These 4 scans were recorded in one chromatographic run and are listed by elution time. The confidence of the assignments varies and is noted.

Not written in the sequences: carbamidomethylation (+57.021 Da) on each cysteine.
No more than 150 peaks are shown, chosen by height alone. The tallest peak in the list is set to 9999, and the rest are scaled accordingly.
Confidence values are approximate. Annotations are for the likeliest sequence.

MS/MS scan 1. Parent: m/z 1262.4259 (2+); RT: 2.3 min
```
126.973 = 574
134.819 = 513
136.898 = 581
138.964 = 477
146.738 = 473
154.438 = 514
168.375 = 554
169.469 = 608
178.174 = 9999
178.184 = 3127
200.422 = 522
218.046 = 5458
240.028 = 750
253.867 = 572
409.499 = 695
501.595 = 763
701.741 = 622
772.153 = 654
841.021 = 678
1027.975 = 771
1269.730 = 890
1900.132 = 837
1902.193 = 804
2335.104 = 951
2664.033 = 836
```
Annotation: none
Best match: unidentified

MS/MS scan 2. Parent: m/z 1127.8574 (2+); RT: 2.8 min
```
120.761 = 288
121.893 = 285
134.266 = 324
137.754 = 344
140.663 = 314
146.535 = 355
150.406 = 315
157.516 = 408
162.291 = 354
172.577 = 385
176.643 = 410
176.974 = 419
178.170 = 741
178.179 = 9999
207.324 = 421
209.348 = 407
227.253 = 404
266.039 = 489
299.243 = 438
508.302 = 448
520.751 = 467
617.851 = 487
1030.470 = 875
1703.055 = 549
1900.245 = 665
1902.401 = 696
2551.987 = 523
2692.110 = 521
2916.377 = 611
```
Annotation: none
Best match: no peptide assigned

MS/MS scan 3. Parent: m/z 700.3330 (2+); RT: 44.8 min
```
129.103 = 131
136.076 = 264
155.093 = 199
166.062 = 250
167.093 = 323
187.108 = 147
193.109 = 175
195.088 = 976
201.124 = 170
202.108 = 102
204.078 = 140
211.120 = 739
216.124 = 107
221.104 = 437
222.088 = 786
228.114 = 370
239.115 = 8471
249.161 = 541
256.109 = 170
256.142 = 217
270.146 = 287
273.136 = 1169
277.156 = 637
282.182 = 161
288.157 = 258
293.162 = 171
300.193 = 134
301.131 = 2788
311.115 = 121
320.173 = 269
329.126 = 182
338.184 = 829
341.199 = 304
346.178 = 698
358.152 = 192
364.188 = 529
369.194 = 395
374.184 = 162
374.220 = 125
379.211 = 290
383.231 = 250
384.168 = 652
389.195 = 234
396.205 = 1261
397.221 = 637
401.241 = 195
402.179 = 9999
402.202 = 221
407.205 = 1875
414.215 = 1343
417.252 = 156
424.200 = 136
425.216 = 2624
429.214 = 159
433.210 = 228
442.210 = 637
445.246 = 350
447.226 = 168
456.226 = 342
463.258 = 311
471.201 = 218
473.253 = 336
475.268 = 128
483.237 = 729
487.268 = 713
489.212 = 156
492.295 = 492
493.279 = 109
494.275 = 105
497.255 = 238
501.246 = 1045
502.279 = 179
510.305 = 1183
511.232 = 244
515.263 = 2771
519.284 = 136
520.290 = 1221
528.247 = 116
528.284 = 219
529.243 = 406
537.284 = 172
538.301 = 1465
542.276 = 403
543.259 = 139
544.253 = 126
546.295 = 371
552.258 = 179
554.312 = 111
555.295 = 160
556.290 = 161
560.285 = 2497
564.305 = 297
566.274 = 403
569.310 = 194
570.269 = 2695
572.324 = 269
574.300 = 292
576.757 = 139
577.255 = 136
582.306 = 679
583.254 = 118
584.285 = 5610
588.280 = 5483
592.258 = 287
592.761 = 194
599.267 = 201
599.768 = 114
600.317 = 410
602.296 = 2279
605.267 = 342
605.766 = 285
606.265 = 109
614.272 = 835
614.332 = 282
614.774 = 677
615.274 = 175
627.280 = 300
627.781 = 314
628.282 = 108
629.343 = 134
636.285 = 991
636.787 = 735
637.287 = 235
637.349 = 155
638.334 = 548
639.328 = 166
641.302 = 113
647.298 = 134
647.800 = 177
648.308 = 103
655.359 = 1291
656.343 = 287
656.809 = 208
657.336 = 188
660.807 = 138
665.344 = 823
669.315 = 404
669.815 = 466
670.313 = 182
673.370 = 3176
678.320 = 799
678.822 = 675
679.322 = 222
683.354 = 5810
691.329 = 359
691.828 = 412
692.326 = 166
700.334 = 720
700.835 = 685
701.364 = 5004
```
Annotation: none
Best match: no peptide assigned

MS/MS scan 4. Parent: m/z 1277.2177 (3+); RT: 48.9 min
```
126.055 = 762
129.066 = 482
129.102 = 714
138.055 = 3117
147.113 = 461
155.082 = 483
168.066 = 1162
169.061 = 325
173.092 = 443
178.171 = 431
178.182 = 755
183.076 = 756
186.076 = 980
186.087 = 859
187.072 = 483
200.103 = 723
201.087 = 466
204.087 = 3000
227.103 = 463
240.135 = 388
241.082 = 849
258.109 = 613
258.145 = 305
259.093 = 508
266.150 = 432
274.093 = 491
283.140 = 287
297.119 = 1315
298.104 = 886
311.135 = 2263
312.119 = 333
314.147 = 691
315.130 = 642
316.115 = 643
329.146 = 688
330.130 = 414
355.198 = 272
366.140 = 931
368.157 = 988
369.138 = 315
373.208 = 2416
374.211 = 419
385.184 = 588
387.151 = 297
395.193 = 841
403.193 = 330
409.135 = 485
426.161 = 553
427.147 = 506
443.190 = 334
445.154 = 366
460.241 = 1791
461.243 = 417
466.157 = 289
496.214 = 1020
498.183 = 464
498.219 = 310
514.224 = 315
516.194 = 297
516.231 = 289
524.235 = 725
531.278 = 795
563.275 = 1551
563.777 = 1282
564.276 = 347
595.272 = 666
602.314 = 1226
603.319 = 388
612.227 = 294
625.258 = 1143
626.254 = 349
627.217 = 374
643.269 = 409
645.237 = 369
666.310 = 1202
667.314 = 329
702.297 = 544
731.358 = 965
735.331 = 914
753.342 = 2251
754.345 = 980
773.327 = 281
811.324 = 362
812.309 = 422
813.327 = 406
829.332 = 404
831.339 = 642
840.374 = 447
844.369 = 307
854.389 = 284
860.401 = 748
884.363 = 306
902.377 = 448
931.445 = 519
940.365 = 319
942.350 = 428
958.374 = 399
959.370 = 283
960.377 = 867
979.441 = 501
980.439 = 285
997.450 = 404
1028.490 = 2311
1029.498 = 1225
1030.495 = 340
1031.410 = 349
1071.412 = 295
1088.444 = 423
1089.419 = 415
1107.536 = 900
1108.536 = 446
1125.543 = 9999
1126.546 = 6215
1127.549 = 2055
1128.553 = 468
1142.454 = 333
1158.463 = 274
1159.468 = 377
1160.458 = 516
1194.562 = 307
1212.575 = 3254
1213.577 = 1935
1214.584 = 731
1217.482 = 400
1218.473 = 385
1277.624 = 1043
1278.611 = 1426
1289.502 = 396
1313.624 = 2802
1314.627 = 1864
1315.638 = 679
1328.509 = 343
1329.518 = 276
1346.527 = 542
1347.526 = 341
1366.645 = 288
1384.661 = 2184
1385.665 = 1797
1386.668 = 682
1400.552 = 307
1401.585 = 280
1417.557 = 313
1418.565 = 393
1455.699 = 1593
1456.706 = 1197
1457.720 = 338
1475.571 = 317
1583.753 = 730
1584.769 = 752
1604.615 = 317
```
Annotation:
m/z 1125.543: y11
m/z 1126.546: y11 isotope
m/z 1212.575: y12
m/z 1313.624: y13
m/z 373.208: y3
m/z 1028.490: y10
m/z 311.135: b3-H2O
m/z 1384.661: y14
m/z 1127.549: y11 2nd isotope
m/z 1213.577: y12 isotope
m/z 1314.627: y13 isotope
m/z 1385.665: y14 isotope
m/z 460.241: y4
m/z 1455.699: y15
m/z 563.275: y11++
m/z 297.119: GQE-H2O internal
m/z 563.777: y11++ isotope
m/z 602.314: y6
m/z 1029.498: y10 isotope
m/z 1456.706: y15 isotope
m/z 625.258: b6-H2O
m/z 496.214: b5-H2O
m/z 368.157: b4-H2O
m/z 731.358: y7
m/z 1107.536: y11-H2O
m/z 298.104: EGE-H2O internal
m/z 186.087: QG internal
m/z 241.082: EE-H2O internal
m/z 395.193: PPAE internal
m/z 531.278: y5
m/z 183.076: b2-H2O
m/z 1584.769: y17 isotope
m/z 860.401: y8
m/z 1214.584: y12 2nd isotope
m/z 1583.753: y17
m/z 524.235: PPAEE internal
m/z 200.103: AQ internal
m/z 129.102: y1-H2O
m/z 314.147: QGQ internal
m/z 329.146: b3
m/z 1386.668: y14 2nd isotope
m/z 1315.638: y13 2nd isotope
m/z 595.272: PPAEEA internal
m/z 316.115: EGE internal
m/z 315.130: GQE internal
m/z 258.109: QE internal
m/z 385.184: AQGQ internal
m/z 931.445: y9
m/z 259.093: EE internal
m/z 187.072: EG internal
m/z 129.066: GA internal
m/z 1128.553: y11 3rd isotope
m/z 201.087: b2
m/z 227.103: PE internal
m/z 147.113: y1
m/z 1108.536: y11-H2O isotope
m/z 173.092: a2
m/z 266.150: PPA internal
m/z 812.309: b8-NH3
m/z 374.211: y3 isotope
m/z 461.243: y4 isotope
m/z 330.130: EEA internal
m/z 643.269: b6
m/z 829.332: b8
m/z 958.374: b9
m/z 603.319: y6 isotope
m/z 1159.468: b11 isotope
m/z 445.154: EGEE internal
m/z 811.324: b8-H2O
m/z 564.276: y11++ 2nd isotope
m/z 1030.495: y10 2nd isotope
m/z 1457.720: y15 2nd isotope
m/z 443.190: QGQE internal
m/z 312.119: b3-NH3
m/z 169.061: EG-H2O internal
m/z 940.365: b9-H2O
m/z 369.138: b4-NH3
m/z 514.224: b5
m/z 498.219: PAEEA internal
m/z 1194.562: y12-H2O
m/z 258.145: y2-H2O
m/z 387.151: GEEA internal
m/z 516.231: EEKE internal
m/z 1366.645: y14-H2O
m/z 959.370: b9 isotope
m/z 1158.463: b11
m/z 355.198: y3-H2O
Best match: EAQGQEGEEAEEGEEKEEEEGAAATSPPAEEAASPEK
Confidence in the match: high, 99%
Lower-ranked matches: none

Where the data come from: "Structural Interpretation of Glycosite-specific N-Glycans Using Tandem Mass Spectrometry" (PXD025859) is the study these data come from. Proteins were cut into peptides with trypsin. Spectra were recorded on Orbitrap Fusion Lumos using HCD fragmentation.